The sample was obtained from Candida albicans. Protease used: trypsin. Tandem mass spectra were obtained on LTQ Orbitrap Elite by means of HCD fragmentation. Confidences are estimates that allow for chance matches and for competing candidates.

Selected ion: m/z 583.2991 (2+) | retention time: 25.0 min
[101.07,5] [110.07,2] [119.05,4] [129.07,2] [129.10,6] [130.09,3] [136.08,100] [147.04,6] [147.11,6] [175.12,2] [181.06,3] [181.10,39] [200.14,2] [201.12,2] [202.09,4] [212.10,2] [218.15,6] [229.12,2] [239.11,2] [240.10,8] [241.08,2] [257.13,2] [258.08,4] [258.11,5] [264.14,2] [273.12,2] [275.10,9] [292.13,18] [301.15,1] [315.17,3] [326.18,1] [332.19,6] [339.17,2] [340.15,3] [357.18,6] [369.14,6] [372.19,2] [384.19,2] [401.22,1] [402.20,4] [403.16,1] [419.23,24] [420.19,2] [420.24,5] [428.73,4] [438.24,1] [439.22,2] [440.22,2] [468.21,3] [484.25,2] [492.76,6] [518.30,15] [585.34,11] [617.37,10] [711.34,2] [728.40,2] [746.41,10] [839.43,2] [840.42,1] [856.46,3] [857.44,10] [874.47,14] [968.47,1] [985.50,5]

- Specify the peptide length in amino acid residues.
  It contains 10 residues.

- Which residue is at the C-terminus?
  K (lysine).

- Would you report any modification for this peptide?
  Negative.

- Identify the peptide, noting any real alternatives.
  YQQEVVSNAK (secure)

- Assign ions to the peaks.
  101.07 (imm. Q), 129.10 (y1-H2O), 130.09 (y1-NH3), 136.08 (imm. Y), 147.11 (y1), 200.14 (y2-H2O), 201.12 (y2-NH3), 202.09 (int SN), 218.15 (y2), 229.12 (int EV), 240.10 (int QE-H2O), 257.13 (int QQ), 258.11 (int QE), 264.14 (a2), 273.12 (int SNA), 275.10 (b2-NH3), 292.13 (b2), 301.15 (int VSN), 315.17 (y3-NH3), 332.19 (y3), 339.17 (int QEV-H2O), 357.18 (int QEV), 372.19 (int VSNA), 401.22 (y4-H2O), 402.20 (y4-NH3), 419.23 (y4), 420.19 (b3), 428.73 (y8-H2O++), 492.76 (y9-H2O++), 518.30 (y5), 617.37 (y6), 728.40 (y7-H2O), 746.41 (y7), 856.46 (y8-H2O), 857.44 (y8-NH3), 874.47 (y8), 985.50 (y9-NH3)